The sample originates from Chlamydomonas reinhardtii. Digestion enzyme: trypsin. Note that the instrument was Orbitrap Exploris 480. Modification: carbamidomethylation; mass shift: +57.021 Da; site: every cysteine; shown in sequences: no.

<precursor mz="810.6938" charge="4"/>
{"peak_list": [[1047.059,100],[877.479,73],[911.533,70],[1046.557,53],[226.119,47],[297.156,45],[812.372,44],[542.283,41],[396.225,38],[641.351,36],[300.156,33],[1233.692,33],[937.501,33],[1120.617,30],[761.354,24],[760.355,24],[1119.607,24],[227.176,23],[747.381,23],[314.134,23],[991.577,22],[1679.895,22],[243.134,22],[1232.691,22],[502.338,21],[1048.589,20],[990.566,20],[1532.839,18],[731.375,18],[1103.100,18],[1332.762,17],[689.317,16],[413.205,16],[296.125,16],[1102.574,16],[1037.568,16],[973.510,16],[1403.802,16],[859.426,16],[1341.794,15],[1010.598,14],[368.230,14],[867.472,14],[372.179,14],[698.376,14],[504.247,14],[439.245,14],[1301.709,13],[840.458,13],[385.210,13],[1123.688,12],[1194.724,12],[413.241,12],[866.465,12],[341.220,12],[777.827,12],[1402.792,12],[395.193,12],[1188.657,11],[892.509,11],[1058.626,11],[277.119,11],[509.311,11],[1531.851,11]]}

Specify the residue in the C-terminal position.
That is lysine (K).

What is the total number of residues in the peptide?
It contains 29 residues.

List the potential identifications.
{"AVEIEVPQAVLPDTVFEAVIELPYDKQVK": "99%"}

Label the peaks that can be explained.
502.338	y(4)+
877.479	y(7)+
439.245	y(7)++
990.566	y(8)+
1119.607	y(9)+
1232.691	y(10)+
1402.792	y(12)+
1531.851	y(13)+
300.156	b(3)+
413.241	b(4)+
542.283	b(5)+
641.351	b(6)+
866.465	b(8)+
937.501	b(9)+
296.125	internal PDT-H2O
297.156	internal PQA
314.134	internal PDT
372.179	internal EIE
396.225	internal VPQA
413.205	internal PDTV
504.247	internal PYDK
509.311	internal PQAVL
689.317	internal PDTVFE
731.375	internal PYDKQV
991.577	y(8)+ 13C
1120.617	y(9)+ 13C
1233.692	y(10)+ 13C
1403.802	y(12)+ 13C

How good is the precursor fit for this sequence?
Calculation gives m/z 810.6917, hence an error of +2.6 ppm.

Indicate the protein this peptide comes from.
Cytochrome f (petA, P23577), residues 61 to 89.

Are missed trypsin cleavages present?
Yes; the enzyme missed 1, after K26.

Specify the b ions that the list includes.
b3, b4, b5, b6, b8 and b9.